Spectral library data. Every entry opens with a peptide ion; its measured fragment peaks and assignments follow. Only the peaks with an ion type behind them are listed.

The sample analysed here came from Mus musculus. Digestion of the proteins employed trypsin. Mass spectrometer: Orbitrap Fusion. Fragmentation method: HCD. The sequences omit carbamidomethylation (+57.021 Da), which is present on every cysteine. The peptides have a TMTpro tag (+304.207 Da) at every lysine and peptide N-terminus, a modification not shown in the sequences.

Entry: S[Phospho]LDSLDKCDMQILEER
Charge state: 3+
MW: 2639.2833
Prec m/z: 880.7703
mass|Relative intensity|annotation
848.110|100.0|parent-H3PO4+++
918.474|40.7|y7+
813.423|33.3|y10++
304.162|30.0|y2+
175.119|29.1|y1+
602.348|19.9|b3-H3PO4+
970.991|18.2|y13++
917.491|16.0|b6-H3PO4+
812.929|15.2|b9-H3PO4++
305.215|10.9|tag ion
546.289|9.7|y4+
942.477|8.5|b11-H3PO4++
433.205|7.5|y3+
1033.494|6.6|y8+
659.374|6.3|y5+
1085.041|5.9|y15++
487.321|5.1|b2-H3PO4+
787.434|4.9|y6+
P(correct): 0.99

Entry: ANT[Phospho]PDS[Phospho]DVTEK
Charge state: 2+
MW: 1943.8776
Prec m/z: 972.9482
mass|Relative intensity|annotation
573.332|100.0|b3-H3PO4+
923.959|63.8|parent-H3PO4++
1176.606|40.3|y8-H3PO4+
376.252|32.4|b1+
490.295|25.3|b2+
451.320|22.8|y1+
305.215|19.7|tag ion
681.410|19.6|y3+
964.526|18.9|y6-H3PO4+
780.480|18.8|y4+
1274.583|12.3|y8+
580.363|9.6|y2+
785.410|9.3|b5-H3PO4+
348.256|8.1|a1+
671.312|7.9|b3+
P(correct): 0.99